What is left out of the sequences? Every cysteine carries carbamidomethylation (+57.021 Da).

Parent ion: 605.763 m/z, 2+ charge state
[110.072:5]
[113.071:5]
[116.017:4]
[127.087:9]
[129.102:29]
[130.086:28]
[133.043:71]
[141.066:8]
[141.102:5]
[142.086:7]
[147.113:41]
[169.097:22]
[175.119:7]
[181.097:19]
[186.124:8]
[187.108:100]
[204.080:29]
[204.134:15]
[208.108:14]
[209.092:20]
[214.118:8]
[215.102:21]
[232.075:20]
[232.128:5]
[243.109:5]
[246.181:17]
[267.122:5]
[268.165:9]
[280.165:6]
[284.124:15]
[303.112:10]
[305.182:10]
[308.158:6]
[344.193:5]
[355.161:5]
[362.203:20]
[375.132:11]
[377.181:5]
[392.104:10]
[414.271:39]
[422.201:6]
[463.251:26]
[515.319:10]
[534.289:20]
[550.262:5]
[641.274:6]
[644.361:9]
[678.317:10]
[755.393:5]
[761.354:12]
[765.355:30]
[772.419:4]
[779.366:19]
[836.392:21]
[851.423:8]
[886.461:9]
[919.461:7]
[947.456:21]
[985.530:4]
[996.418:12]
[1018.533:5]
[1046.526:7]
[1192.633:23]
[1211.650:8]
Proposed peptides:
  DVCACAATGTGK (very strong)
Mods: only the fixed ones
Chemical formula: C46H79N15O19S2
Monoisotopic mass: 1209.5118 Da
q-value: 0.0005
Neutral mass: 1209.511 Da
Order not fixed by the main ion series: D1-V2, C5-A6
What each peak is: 129.10 (y1-H2O); 130.09 (y1-NH3); 133.04 (imm. C(cam)); 147.11 (y1); 186.12 (y2-H2O); 187.11 (a2); 204.13 (y2); 215.10 (b2); 303.11 (int. ACA); 305.18 (y3); 344.19 (y4-H2O); 362.20 (y4); 375.13 (b3); 392.10 (int. CAC); 463.25 (y5); 534.29 (y6); 765.36 (y8); 836.39 (y9); 996.42 (y10)

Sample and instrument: The study covers Spodoptera frugiperda and Trichoplusia ni. Conditions of this sample: strain: Sf21; material: cells; extract: tryptic peptides, high pH reversed-phase prefractionated; method: MaxQuant Andromeda peak list, HCD FTMS. Proteins were digested with trypsin. Fragments with a clear isotope pattern were recalculated as singly charged ions.